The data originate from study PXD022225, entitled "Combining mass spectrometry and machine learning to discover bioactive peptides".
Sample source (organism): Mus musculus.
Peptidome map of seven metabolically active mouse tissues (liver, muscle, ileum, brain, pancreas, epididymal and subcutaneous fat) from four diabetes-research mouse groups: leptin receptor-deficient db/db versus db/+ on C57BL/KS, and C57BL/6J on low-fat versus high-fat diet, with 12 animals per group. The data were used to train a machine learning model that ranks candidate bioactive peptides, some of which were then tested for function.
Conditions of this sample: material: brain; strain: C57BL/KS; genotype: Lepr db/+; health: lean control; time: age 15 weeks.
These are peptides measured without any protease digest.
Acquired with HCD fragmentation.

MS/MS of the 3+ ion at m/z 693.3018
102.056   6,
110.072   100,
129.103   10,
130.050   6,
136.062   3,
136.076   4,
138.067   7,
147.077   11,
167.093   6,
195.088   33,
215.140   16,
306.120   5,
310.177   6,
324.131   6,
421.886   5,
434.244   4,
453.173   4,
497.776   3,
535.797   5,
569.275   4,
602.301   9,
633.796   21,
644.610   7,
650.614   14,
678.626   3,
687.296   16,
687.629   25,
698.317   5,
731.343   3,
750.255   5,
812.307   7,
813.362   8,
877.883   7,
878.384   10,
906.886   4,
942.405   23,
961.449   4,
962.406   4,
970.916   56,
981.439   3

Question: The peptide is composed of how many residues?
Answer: It has 18 residues.

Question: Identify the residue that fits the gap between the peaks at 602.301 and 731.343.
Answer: gap=129.042; residue=glutamate (E); residue mass=129.043

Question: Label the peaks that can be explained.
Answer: 147.08 y1 +Q, 602.30 y6, 731.34 y7 +E, 981.44 y9 +SY, 569.28 y10^2 +R, 633.80 y11^2 +E, 698.32 y12^2 +E, 813.36 y14^2 +TE, 877.88 y15^2 +E, 942.41 y16^2 +E, 970.92 y17^2 +G, 195.09 b2 +HG, 324.13 b3 +E, 453.17 b4 +E, 812.31 b7 +TEE, 130.05 y1-NH3, 962.41 y17-NH3^2, 306.12 b3-H2O, 167.09 a2, 687.30 p-H2O^3, 687.63 p-NH3^3, 102.06 imm(E), 110.07 imm(H), 136.08 imm(Y), 878.38 y15^2 isotope

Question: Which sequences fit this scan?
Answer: HGEETEEERSYEGANGRQ
ID confidence: 99%

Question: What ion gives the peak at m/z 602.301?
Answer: That peak, m/z 602.301, is y6: the last 6 residues (GANGRQ), charge 1+.

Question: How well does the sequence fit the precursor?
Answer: Taking 693.2984 as the calculated m/z, the error equals +4.9 ppm.